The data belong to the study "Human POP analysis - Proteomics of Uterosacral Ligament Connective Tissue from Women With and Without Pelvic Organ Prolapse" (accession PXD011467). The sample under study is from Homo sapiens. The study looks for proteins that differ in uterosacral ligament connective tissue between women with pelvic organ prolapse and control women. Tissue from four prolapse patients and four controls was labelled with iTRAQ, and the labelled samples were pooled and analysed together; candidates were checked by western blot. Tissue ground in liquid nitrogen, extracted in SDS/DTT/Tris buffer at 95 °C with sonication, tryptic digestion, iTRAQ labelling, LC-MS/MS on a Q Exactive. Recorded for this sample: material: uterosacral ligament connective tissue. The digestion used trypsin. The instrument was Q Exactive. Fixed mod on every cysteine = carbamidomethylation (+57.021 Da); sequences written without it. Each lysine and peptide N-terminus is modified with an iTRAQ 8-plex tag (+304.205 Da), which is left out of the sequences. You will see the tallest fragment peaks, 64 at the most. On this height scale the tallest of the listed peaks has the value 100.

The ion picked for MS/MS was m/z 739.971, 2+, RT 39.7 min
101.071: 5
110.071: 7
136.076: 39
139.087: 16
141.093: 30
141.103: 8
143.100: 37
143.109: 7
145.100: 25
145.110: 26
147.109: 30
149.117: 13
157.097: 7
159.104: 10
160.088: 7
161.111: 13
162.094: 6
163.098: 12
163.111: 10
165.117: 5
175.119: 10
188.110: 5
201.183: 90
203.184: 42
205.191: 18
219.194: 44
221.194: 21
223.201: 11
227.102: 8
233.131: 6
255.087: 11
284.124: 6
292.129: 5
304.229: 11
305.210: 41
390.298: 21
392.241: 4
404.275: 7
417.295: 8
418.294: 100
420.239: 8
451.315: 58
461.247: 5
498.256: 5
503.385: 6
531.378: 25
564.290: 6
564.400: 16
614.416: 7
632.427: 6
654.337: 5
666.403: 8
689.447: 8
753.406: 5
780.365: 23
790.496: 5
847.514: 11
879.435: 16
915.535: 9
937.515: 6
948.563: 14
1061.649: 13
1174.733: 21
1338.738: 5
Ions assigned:
mz,ion
451.315,y1
564.400,y2
790.496,y4
847.514,y5
948.563,y6
1061.649,y7
418.294,b1
531.378,b2
632.427,b3
689.447,b4
915.535,b6
614.416,b3-H2O
390.298,a1
503.385,a2
284.124,GPE internal
305.210,cleaved tag
Leading candidate: IITGPEIK (confidence 99%)
Modified residues: only the fixed ones | Chemical formula: C54[13C]14H119N15[15N]2O18 | Calculated mass: 1477.9329 Da | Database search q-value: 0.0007 | Species: Homo sapiens | Neutral mass: 1477.927 Da